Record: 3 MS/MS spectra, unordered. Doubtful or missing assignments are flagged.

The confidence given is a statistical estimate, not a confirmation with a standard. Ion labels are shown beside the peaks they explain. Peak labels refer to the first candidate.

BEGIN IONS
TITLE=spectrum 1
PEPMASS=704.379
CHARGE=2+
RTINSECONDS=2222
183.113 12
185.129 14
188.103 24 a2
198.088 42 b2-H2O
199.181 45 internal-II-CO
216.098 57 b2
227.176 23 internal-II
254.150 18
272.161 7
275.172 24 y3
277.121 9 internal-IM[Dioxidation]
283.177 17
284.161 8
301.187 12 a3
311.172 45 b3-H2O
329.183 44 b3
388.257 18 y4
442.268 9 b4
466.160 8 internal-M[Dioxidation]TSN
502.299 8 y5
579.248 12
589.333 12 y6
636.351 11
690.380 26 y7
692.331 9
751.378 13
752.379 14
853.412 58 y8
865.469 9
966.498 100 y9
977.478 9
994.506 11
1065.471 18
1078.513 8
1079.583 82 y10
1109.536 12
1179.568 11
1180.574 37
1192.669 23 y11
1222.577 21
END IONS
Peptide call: NTIIIM[Dioxidation]TSNIGAK
Posterior probability: 90%
Alternatives: none
Elemental formula: C59H106N16O21S; Share of listed intensity explained: 71%; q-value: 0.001

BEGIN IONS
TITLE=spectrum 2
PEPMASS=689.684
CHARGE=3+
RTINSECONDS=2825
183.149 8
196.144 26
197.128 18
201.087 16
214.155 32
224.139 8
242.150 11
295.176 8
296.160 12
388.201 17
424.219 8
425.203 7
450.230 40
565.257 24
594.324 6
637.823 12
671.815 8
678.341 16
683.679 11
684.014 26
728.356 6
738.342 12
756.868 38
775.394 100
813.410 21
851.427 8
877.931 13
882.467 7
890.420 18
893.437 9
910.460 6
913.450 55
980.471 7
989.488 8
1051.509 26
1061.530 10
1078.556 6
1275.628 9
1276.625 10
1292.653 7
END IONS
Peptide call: unassigned

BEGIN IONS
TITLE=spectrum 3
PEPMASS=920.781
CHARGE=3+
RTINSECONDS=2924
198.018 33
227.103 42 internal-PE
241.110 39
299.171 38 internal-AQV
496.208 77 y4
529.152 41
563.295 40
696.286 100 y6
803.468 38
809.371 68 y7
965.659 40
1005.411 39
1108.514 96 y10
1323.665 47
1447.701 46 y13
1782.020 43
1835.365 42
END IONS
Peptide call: EIAQVGTISANNDPEIGELIAEAM[Dioxidation]DK
Posterior probability: 40%
Alternatives: none

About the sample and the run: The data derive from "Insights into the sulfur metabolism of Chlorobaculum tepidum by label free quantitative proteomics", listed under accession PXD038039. Sample origin: Chlorobaculum tepidum TLS. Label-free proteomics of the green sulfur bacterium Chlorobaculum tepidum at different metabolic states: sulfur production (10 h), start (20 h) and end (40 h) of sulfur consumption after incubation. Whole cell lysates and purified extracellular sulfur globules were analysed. Sample details: material: extracellular sulfur globules; time: 40 hours post incubation. Proteolysis: trypsin. For these spectra the fragmentation method was HCD.